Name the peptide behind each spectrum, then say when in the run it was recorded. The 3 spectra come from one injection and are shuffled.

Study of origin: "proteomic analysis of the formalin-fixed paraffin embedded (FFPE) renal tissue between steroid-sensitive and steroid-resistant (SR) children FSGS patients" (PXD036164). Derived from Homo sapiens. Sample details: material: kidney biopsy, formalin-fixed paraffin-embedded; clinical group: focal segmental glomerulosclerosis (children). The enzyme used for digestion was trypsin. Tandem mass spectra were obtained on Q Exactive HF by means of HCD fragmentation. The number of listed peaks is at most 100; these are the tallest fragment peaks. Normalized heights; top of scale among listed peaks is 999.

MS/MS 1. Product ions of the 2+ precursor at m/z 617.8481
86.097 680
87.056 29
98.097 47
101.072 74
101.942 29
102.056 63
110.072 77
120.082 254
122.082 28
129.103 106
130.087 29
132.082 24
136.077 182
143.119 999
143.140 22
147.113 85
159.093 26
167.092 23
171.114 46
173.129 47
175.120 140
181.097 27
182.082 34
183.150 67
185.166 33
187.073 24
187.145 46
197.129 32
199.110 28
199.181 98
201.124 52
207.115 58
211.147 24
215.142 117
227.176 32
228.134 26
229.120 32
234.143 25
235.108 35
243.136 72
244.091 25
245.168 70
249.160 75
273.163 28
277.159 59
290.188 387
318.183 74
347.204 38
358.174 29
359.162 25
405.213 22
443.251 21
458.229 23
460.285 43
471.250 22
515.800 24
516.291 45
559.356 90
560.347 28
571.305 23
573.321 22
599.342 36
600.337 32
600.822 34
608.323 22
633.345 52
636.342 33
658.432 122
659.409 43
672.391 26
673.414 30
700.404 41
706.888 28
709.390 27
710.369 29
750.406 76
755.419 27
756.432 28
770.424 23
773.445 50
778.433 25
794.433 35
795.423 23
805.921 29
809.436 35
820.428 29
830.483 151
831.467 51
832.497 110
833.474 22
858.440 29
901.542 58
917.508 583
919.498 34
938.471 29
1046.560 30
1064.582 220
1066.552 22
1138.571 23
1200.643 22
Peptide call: [Carbamidomethyl]-LFSGDVVLTAR - probable, 85%; alternatively other - outside chance, 15%
Ion assignments: 175.120 [y1]; 347.204 [y3]; 460.285 [y4]; 559.356 [y5]; 658.432 [y6]; 773.445 [y7]; 830.483 [y8]; 917.508 [y9]; 1064.582 [y10]; 171.114 [b1]; 318.183 [b2]; 405.213 [b3]; 756.432 [y7-NH3]; 1046.560 [y10-H2O]; 143.119 [a1]; 290.188 [a2]; 187.145 [internal-LT-CO]; 197.129 [internal-LT-H2O]; 207.115 [internal-FS-CO]; 215.142 [internal-LT]; 235.108 [internal-FS]; 86.097 [imm(L/I)]; 120.082 [imm(F)]
Retention time: 37.5 min

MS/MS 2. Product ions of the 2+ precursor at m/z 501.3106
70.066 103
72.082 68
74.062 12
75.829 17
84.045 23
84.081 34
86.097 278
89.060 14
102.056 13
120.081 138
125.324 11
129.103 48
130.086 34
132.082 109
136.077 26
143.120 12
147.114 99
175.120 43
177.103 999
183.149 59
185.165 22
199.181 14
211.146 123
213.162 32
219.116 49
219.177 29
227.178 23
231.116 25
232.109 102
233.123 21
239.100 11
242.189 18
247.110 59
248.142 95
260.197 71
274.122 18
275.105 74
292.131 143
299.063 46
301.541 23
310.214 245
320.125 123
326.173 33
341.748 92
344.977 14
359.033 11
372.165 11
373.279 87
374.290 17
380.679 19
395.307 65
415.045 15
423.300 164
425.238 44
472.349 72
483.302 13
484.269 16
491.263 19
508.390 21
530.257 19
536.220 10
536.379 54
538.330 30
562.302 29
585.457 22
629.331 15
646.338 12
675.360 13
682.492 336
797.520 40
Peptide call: [Carbamidomethyl]-FDPLVILK - probable, 90%
Ion assignments: 147.114 [y1]; 260.197 [y2]; 373.279 [y3]; 472.349 [y4]; 682.492 [y6]; 341.748 [y6++]; 797.520 [y7]; 320.125 [b2]; 530.257 [b4]; 629.331 [b5]; 129.103 [y1-H2O]; 130.086 [y1-NH3]; 242.189 [y2-H2O]; 177.103 [a1]; 292.131 [a2]; 183.149 [internal-PL-CO]; 185.165 [internal-LV-CO]; 199.181 [internal-IL-CO]; 211.146 [internal-PL]; 213.162 [internal-LV]; 227.178 [internal-IL]; 310.214 [internal-PLV]; 326.173 [internal-DPL]; 423.300 [internal-PLVI]; 425.238 [internal-DPLV]; 536.379 [internal-PLVIL]; 70.066 [imm(P)]; 72.082 [imm(V)]; 84.081 [imm(K-NH3)]; 86.097 [imm(L/I)]; 120.081 [imm(F)]
Retention time: 64.3 min

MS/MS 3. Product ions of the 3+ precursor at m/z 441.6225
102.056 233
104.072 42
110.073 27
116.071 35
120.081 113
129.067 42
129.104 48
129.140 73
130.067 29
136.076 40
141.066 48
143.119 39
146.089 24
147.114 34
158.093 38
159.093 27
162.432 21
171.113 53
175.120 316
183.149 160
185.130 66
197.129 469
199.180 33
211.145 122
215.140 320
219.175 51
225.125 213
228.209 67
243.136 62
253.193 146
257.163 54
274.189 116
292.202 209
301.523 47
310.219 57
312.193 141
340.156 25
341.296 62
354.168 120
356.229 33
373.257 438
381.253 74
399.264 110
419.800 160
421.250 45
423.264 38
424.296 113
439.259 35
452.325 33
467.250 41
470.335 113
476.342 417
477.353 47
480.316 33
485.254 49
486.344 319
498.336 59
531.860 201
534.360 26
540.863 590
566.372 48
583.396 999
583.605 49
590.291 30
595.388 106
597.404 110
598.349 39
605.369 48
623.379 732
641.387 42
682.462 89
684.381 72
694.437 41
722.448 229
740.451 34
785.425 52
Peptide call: ELELK[Dimethyl]VPLVVR - probable, 90%
Ion assignments: 175.120 [y1]; 274.189 [y2]; 373.257 [y3]; 486.344 [y4]; 583.396 [y5]; 292.202 [y5++]; 682.462 [y6]; 419.800 [y7++]; 476.342 [y8++]; 540.863 [y9++]; 597.404 [y10++]; 243.136 [b2]; 641.387 [b5]; 740.451 [b6]; 158.093 [y1-NH3]; 257.163 [y2-NH3]; 356.229 [y3-NH3]; 566.372 [y5-NH3]; 531.860 [y9-H2O++]; 225.125 [b2-H2O]; 354.168 [b3-H2O]; 467.250 [b4-H2O]; 623.379 [b5-H2O]; 312.193 [b5-H2O++]; 722.448 [b6-H2O]; 102.056 [a1]; 215.140 [a2]; 183.149 [internal-PL-CO]; 197.129 [internal-VP]; 211.145 [internal-PL]; 381.253 [internal-ELK[Dimethyl]-H2O]; 399.264 [internal-ELK[Dimethyl]]
Retention time: 46.8 min